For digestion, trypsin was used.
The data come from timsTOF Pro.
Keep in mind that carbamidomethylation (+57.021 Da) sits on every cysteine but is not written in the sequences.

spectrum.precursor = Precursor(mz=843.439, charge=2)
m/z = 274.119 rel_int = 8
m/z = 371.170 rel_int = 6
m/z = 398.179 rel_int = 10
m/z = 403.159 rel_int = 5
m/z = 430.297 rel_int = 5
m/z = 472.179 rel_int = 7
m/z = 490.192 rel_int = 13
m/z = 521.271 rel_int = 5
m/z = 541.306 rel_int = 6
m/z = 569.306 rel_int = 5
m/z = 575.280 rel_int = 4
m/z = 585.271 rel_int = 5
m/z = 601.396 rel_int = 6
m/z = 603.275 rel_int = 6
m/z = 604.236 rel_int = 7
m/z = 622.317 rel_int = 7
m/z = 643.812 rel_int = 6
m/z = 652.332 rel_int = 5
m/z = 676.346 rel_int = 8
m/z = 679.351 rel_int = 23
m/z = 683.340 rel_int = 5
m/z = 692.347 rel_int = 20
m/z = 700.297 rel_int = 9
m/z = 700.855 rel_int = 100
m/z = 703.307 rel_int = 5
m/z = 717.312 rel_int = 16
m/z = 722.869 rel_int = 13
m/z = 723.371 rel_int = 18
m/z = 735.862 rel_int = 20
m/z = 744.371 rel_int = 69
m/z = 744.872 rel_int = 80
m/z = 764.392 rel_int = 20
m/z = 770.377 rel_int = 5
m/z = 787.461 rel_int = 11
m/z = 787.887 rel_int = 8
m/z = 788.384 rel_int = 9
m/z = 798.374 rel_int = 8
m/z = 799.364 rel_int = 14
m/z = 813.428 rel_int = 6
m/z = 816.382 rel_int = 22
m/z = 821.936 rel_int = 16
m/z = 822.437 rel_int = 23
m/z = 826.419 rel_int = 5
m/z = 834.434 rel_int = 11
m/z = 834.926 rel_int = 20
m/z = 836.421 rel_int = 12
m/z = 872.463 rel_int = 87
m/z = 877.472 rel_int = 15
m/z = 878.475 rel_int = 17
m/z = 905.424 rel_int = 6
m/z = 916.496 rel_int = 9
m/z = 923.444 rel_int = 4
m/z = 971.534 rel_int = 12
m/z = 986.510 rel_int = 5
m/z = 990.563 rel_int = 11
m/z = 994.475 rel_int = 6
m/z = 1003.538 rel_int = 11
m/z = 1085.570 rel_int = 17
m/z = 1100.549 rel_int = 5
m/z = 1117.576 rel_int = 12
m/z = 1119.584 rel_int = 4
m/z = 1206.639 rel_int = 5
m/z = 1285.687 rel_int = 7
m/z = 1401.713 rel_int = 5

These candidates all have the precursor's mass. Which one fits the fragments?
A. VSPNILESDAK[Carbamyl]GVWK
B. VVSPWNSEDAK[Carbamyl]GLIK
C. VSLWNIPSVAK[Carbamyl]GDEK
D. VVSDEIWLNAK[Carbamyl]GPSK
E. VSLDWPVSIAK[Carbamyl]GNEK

Candidate B. The matched b and y ions number 0 for A, 12 for B, 0 for C, 3 for D and 0 for E.

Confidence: fairly high, 85%
Alternatives: VVSPWNSEDAKGLIK[Carbamyl] (very low, 5%)
What each peak is for the first candidate:
  430.297 y4+
  601.396 y5+
  787.461 y7+
  916.496 y8+
  1003.538 y9+
  1117.576 y10+
  652.332 y11++
  700.855 y12++
  744.371 y13++
  569.306 b5+
  683.340 b6+
  770.377 b7+
  986.510 y9-NH3+
  1100.549 y10-NH3+
  643.812 y11-NH3++
  692.347 y12-NH3++
  735.862 y13-NH3++
  541.306 a5+
  834.434 prec-H2O++
  834.926 prec-NH3++
  371.170 int(SPW)
  398.179 int(PWN)
  744.872 y13++ isotope